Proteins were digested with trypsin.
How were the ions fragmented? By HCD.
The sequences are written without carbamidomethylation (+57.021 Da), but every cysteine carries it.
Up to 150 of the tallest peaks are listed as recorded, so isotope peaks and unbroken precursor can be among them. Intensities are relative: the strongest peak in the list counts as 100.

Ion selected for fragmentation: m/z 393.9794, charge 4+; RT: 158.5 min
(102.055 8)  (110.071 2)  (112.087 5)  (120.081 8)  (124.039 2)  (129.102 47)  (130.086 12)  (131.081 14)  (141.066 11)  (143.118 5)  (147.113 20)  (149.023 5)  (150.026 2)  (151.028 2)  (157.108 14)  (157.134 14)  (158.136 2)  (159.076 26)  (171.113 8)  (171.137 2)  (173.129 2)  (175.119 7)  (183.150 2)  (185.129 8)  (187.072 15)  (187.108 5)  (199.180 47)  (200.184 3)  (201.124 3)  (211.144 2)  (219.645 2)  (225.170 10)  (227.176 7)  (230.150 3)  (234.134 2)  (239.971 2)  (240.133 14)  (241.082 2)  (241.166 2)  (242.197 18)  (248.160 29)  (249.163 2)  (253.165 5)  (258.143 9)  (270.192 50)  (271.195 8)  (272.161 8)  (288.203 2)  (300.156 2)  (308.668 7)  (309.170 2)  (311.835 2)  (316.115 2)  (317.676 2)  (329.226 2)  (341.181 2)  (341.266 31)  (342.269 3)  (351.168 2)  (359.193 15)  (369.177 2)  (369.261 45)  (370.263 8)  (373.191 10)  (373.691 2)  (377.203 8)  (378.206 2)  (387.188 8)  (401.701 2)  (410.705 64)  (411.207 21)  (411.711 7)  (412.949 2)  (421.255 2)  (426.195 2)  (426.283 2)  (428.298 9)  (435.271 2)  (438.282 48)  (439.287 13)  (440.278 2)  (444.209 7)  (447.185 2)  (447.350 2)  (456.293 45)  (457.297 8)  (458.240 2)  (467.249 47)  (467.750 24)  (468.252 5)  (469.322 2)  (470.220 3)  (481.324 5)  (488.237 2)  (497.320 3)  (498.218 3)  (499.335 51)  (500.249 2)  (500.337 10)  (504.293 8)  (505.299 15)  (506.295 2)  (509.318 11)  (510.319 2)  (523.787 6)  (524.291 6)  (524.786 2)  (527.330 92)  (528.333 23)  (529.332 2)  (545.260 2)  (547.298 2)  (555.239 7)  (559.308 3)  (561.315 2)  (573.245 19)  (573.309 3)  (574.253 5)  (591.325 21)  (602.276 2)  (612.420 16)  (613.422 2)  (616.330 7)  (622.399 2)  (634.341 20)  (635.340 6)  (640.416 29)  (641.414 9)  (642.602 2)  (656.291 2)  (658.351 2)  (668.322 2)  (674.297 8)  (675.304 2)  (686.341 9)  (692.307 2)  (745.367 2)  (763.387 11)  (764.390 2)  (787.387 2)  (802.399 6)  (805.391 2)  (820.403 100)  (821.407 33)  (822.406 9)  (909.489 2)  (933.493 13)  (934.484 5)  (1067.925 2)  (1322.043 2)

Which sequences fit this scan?
1. RLVSALIGEEKETK, probability 99%

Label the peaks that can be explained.
y_1 (147.113), y_2 (248.160), y_3 (377.203), y_4 (505.299), y_5 (634.341), y_5^2+ (317.676), y_6 (763.387), y_7 (820.403), y_7^2+ (410.705), y_8 (933.493), y_8^2+ (467.249), y_8^3+ (311.835), y_9^2+ (523.787), y_10^2+ (559.308), b_2 (270.192), b_3 (369.261), b_4 (456.293), b_5 (527.330), b_6 (640.416), y_1-18 (129.102), y_1-17 (130.086), y_2-18 (230.150), y_3-18 (359.193), y_5-18 (616.330), y_5-18^2+ (308.668), y_6-18 (745.367), y_6-18^2+ (373.191), y_7-18 (802.399), y_7-18^2+ (401.701), y_8-18^2+ (458.240), b_2-17 (253.165), b_4-18 (438.282), b_4-18^2+ (219.645), b_5-18 (509.318), b_6-18 (622.399), a_2 (242.197), a_3 (341.266), a_4 (428.298), a_5 (499.335), a_6 (612.420), int. SA-28 (131.081), int. SA-18 (141.066), int. IG-28 (143.118), int. AL-28 (157.134), int. SA (159.076), int. IG (171.113), int. AL (185.129), int. GE (187.072), int. VS (187.108), int. LI-28 (199.180), int. LI (227.176), int. EK-18 (240.133), int. EK (258.143), int. SAL (272.161), int. IGE (300.156), int. GEE (316.115), int. EEK-18 (369.177), int. EEK (387.188), int. GEEK (444.209), int. EKET (488.237), imm. E (102.055), imm. R-17 (112.087), int. AL-28 isotope (158.136), int. LI-28 isotope (200.184), y_2 isotope (249.163), b_2 isotope (271.195), y_5-18^2+ isotope (309.170), a_3 isotope (342.269), b_3 isotope (370.263), y_6-18^2+ isotope (373.691), y_3 isotope (378.206), y_7^2+ isotope (411.207), y_7^2+ 2nd isotope (411.711), b_4-18 isotope (439.287), b_4 isotope (457.297), y_8^2+ isotope (467.750), y_8^2+ 2nd isotope (468.252), a_5 isotope (500.337), b_5-18 isotope (510.319), y_9^2+ isotope (524.291), b_5 isotope (528.333), b_5 2nd isotope (529.332), a_6 isotope (613.422), y_5 isotope (635.340), b_6 isotope (641.414), y_6 isotope (764.390), y_7 isotope (821.407), y_7 2nd isotope (822.406)

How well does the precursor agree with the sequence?
With a calculated m/z of 393.9793, the error comes to +0.1 ppm.

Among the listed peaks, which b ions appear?
b2, b3, b4, b5 and b6.

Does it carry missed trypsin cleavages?
missed=2; after R1 and K11.